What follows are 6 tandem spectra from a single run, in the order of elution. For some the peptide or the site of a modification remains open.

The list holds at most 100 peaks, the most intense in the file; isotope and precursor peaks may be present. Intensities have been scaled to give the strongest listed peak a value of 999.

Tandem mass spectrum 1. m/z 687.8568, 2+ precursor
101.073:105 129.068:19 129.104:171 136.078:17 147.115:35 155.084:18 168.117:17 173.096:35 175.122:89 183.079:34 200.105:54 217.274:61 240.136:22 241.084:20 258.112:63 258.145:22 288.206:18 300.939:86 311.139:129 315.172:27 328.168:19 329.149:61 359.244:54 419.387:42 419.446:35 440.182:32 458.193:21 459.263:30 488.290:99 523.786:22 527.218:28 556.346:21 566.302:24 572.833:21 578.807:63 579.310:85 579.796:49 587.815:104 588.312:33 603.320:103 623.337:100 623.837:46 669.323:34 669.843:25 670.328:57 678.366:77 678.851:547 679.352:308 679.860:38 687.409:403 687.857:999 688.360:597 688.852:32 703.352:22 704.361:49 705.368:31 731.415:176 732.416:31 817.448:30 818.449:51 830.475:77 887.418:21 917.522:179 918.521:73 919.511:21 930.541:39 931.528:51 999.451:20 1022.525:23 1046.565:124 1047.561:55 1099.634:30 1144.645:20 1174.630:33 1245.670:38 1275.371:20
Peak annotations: [(175.122, "y1"), (288.206, "y2"), (359.244, "y3"), (488.290, "y4"), (603.320, "y5"), (731.415, "y6"), (830.475, "y7"), (917.522, "y8"), (459.263, "y8++"), (1046.565, "y9"), (523.786, "y9++"), (1174.630, "y10"), (587.815, "y10++"), (1245.670, "y11"), (623.337, "y11++"), (329.149, "b3"), (458.193, "b4"), (887.418, "b8"), (578.807, "y10-H2O++"), (579.310, "y10-NH3++"), (183.079, "b2-H2O"), (311.139, "b3-H2O"), (440.182, "b4-H2O"), (527.218, "b5-H2O"), (999.451, "b9-NH3"), (173.096, "a2"), (678.851, "p-H2O++"), (687.857, "p++"), (200.105, "internal AQ"), (258.112, "internal QE"), (101.073, "imm(Q)"), (588.312, "y10++ isotope"), (623.837, "y11++ isotope"), (679.352, "p-H2O++ isotope"), (688.360, "p++ isotope"), (732.416, "y6 isotope"), (918.521, "y8 isotope"), (1047.561, "y9 isotope")]
Best hit: Q[Deamidated]AQESVKDEAIR - 99%
Chemical formula: C56H95N17O23 | Calculated mass: 1373.6787 Da | Mass error: +14.8 ppm | Explained intensity: 72% | From protein: Small ribosomal subunit protein uS2 (rpsB, A0A1D2K665) | Protein's organism: Brochothrix thermosphacta | Precursor neutral mass: 1373.699 Da

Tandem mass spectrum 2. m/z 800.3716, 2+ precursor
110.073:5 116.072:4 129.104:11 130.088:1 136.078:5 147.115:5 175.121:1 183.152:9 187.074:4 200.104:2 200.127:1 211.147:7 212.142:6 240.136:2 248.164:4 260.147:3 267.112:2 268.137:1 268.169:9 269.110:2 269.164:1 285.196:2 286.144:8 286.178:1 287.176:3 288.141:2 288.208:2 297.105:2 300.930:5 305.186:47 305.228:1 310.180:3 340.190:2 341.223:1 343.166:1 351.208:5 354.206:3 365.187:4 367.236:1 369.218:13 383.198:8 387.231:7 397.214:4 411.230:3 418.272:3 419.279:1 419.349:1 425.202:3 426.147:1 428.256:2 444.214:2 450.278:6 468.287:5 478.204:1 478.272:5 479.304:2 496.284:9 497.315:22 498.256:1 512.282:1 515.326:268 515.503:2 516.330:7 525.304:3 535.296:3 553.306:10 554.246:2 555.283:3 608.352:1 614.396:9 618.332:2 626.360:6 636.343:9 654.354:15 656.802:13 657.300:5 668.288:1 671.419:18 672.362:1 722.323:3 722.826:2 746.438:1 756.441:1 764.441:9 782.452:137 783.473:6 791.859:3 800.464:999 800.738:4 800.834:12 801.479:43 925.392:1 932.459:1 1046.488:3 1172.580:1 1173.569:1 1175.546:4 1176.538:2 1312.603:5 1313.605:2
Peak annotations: [(147.115, "y1"), (310.180, "y2"), (411.230, "y3"), (1046.488, "y9"), (1175.546, "y10"), (1312.603, "y11"), (656.802, "y11++"), (722.323, "y12++"), (288.141, "b2"), (425.202, "b3"), (554.246, "b4"), (668.288, "b5"), (925.392, "b8"), (130.088, "y1-NH3"), (129.104, "a1"), (260.147, "a2"), (791.859, "p-NH3++"), (110.073, "imm(H)"), (136.078, "imm(Y)"), (657.300, "y11++ isotope"), (722.826, "y12++ isotope"), (1313.605, "y11 isotope")]
Best hit: [Carbamidomethyl]-VMHENGAETYTYK - 35%
Precursor neutral mass: 1598.729 Da

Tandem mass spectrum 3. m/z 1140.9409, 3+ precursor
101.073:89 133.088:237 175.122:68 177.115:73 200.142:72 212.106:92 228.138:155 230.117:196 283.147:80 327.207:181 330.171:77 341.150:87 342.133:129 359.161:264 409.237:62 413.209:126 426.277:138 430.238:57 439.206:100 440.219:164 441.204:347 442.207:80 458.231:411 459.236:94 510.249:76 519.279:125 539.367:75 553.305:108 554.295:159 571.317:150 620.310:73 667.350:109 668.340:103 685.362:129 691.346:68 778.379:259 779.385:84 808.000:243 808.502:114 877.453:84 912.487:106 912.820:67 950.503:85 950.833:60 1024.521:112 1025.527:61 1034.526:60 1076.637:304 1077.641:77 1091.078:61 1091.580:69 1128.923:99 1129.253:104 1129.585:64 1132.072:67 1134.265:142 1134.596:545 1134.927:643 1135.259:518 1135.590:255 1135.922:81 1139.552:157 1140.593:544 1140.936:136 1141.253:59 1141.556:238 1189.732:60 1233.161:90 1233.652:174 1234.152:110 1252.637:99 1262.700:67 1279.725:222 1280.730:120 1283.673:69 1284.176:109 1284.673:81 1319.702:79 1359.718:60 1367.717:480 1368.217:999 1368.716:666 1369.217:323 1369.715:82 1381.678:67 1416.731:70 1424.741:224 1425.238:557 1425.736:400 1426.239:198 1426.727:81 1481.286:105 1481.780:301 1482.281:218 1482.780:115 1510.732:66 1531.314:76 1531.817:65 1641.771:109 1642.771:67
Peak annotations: [(519.279, "y5"), (1034.526, "y20++"), (1091.078, "y21++"), (1233.161, "y24++"), (1283.673, "y25++"), (1367.717, "y27++"), (1424.741, "y28++"), (1481.286, "y29++"), (230.117, "b2"), (359.161, "b3"), (458.231, "b4"), (571.317, "b5"), (685.362, "b6"), (330.171, "y3-NH3"), (212.106, "b2-H2O"), (341.150, "b3-H2O"), (342.133, "b3-NH3"), (440.219, "b4-H2O"), (441.204, "b4-NH3"), (553.305, "b5-H2O"), (554.295, "b5-NH3"), (667.350, "b6-H2O"), (668.340, "b6-NH3"), (101.073, "a1"), (430.238, "a4"), (1134.265, "p-H2O+++"), (1134.596, "p-NH3+++"), (327.207, "internal VIN"), (442.207, "b4-NH3 isotope"), (459.236, "b4 isotope"), (1091.580, "y21++ isotope"), (1134.927, "p-NH3+++ isotope"), (1135.259, "p-NH3+++ 2nd isotope"), (1135.590, "p-NH3+++ 3rd isotope"), (1233.652, "y24++ isotope"), (1234.152, "y24++ 2nd isotope"), (1284.176, "y25++ isotope"), (1284.673, "y25++ 2nd isotope"), (1368.217, "y27++ isotope"), (1368.716, "y27++ 2nd isotope"), (1369.217, "y27++ 3rd isotope"), (1425.238, "y28++ isotope"), (1425.736, "y28++ 2nd isotope"), (1426.239, "y28++ 3rd isotope"), (1481.780, "y29++ isotope"), (1482.281, "y29++ 2nd isotope"), (1482.780, "y29++ 3rd isotope")]
Best hit: QTEVINPATGQVIAHVANAGEKETEQAITAAEK via the M+2 peak - 85%
Chemical formula: C145H240N42O53 | Calculated mass: 3417.7376 Da | Explained intensity: 64% | Precursor neutral mass: 3419.801 Da (M+2 peak)

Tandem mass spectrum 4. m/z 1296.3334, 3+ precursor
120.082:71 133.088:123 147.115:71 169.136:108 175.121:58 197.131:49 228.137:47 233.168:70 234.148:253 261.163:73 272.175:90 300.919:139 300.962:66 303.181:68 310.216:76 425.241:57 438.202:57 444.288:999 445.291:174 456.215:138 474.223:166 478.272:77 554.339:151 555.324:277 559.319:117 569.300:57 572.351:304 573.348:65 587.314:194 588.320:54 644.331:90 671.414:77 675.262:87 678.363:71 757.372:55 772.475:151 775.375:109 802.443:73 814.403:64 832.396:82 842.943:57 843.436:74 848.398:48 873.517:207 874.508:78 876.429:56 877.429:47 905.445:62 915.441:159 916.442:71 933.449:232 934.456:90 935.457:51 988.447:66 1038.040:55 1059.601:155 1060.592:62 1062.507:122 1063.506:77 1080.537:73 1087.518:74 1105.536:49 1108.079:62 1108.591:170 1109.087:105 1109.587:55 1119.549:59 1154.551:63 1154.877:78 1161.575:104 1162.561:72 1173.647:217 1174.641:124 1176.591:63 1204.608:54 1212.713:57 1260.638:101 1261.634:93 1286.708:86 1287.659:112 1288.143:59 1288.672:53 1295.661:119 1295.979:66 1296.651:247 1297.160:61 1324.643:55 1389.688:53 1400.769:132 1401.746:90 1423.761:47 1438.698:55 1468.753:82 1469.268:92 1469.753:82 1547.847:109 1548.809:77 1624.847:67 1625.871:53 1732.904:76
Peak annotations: [(147.115, "y1"), (234.148, "y2"), (444.288, "y4"), (572.351, "y5"), (671.414, "y6"), (772.475, "y7"), (873.517, "y8"), (1059.601, "y9"), (1173.647, "y10"), (1286.708, "y11"), (1400.769, "y12"), (1547.847, "y13"), (1732.904, "y15"), (474.223, "b5"), (587.314, "b6"), (644.331, "b7"), (775.375, "b8"), (832.396, "b9"), (933.449, "b10"), (554.339, "y5-H2O"), (555.324, "y5-NH3"), (456.215, "b5-H2O"), (569.300, "b6-H2O"), (757.372, "b8-H2O"), (814.403, "b9-H2O"), (915.441, "b10-H2O"), (559.319, "a6"), (1295.661, "p+++"), (228.137, "internal IN"), (120.082, "imm(F)"), (445.291, "y4 isotope"), (588.320, "b6 isotope"), (916.442, "b10-H2O isotope"), (934.456, "b10 isotope"), (935.457, "b10 2nd isotope"), (1174.641, "y10 isotope")]
Best hit: SDITGIGMGTP[Oxidation]GSINYTDGTVVNAFNLNWTTVQPISK via the M+2 peak - 99%
Chemical formula: C170H266N44O58S | Calculated mass: 3883.8938 Da | Explained intensity: 53% | From protein: Glucokinase (glcK, A0A1D2LU08) | Protein's organism: Brochothrix thermosphacta | Precursor neutral mass: 3885.978 Da (M+2 peak)

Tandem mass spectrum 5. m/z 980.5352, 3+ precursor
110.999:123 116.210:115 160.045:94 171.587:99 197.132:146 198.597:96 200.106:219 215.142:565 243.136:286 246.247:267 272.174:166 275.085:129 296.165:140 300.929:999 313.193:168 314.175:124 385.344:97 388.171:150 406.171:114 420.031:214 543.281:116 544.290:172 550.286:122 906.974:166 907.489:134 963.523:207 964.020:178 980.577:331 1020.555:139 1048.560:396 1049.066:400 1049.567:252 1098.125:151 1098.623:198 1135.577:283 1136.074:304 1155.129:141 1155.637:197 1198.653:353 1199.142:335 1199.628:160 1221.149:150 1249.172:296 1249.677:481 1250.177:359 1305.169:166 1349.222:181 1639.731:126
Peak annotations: [(906.974, "y15++"), (963.523, "y16++"), (1048.560, "y18++"), (1155.129, "y20++"), (1198.653, "y21++"), (1249.172, "y22++"), (243.136, "b2"), (314.175, "b3"), (543.281, "b5"), (296.165, "b3-H2O"), (215.142, "a2"), (544.290, "b5 isotope"), (964.020, "y16++ isotope"), (1049.066, "y18++ isotope"), (1049.567, "y18++ 2nd isotope"), (1155.637, "y20++ isotope"), (1249.677, "y22++ isotope"), (1250.177, "y22++ 2nd isotope")]
Best hit: ELAQTSNVGILISSHLLNEIEQIC[Carbamidomethyl]TR via the M+1 peak - 90%
Chemical formula: C125H212N36O43S | Calculated mass: 2937.5230 Da | Explained intensity: 45% | From protein: ABC transporter ATP-binding protein (yhcH, A0A1D2JW17) | Protein's organism: Brochothrix thermosphacta | Precursor neutral mass: 2938.584 Da (M+1 peak)

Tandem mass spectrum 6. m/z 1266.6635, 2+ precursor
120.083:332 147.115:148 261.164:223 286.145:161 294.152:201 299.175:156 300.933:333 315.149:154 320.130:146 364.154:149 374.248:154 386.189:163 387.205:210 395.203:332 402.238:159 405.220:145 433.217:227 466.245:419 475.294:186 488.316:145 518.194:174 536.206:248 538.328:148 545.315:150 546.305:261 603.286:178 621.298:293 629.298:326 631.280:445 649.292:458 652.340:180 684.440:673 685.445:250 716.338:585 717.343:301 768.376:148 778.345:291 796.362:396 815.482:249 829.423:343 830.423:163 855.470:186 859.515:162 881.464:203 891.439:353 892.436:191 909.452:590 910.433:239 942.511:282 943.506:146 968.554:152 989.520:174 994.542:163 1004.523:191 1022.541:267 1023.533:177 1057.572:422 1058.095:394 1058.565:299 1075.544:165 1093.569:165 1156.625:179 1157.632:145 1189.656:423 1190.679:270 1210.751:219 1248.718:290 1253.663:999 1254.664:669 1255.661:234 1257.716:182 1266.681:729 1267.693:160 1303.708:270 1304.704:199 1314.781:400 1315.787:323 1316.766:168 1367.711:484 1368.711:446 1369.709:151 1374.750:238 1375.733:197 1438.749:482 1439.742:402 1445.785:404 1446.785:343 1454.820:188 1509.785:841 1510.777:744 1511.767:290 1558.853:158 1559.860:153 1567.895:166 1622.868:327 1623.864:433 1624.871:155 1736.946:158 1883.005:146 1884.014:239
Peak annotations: [(147.115, "y1"), (294.152, "y2"), (395.203, "y3"), (466.245, "y4"), (629.298, "y5"), (716.338, "y6"), (829.423, "y7"), (942.511, "y8"), (1253.663, "y11"), (1367.711, "y12"), (1438.749, "y13"), (1509.785, "y14"), (1622.868, "y15"), (1883.005, "y17"), (364.154, "b3"), (536.206, "b5"), (649.292, "b6"), (796.362, "b7"), (909.452, "b8"), (1022.541, "b9"), (1093.569, "b10"), (402.238, "y4-CH4SO"), (652.340, "y6-CH4SO"), (1189.656, "y11-CH4SO"), (1303.708, "y12-CH4SO"), (1374.750, "y13-CH4SO"), (1445.785, "y14-CH4SO"), (518.194, "b5-H2O"), (631.280, "b6-H2O"), (778.345, "b7-H2O"), (891.439, "b8-H2O"), (1004.523, "b9-H2O"), (621.298, "a6"), (994.542, "a9"), (261.164, "internal IF"), (286.145, "internal N[Deamidated]GI"), (320.130, "internal FN[Deamidated]G"), (374.248, "internal IFL"), (433.217, "internal FN[Deamidated]GI"), (538.328, "internal PVDIL"), (120.083, "imm(F)"), (717.343, "y6 isotope"), (830.423, "y7 isotope"), (892.436, "b8-H2O isotope"), (943.506, "y8 isotope"), (1254.664, "y11 isotope"), (1255.661, "y11 2nd isotope"), (1304.704, "y12-CH4SO isotope"), (1368.711, "y12 isotope"), (1369.709, "y12 2nd isotope"), (1439.742, "y13 isotope"), (1446.785, "y14-CH4SO isotope"), (1510.777, "y14 isotope"), (1623.864, "y15 isotope"), (1624.871, "y15 2nd isotope"), (1884.014, "y17 isotope")]
Best hit: TDFN[Deamidated]GIFLIAANPVDILSYATM[Oxidation]K via the M+1 peak - 90%
Chemical formula: C116H179N25O36S | Calculated mass: 2530.2665 Da | Explained intensity: 63% | From protein: L-lactate dehydrogenase (ldh, A0A2X0QQL6) | Protein's organism: Brochothrix thermosphacta | Precursor neutral mass: 2531.312 Da (M+1 peak)

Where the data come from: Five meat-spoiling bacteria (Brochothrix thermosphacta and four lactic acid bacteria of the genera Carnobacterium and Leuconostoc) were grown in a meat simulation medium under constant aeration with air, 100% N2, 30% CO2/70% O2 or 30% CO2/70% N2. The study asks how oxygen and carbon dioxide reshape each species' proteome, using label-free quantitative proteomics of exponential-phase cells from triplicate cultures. Protease for the digest: trypsin. Setup: Q Exactive HF-X, HCD.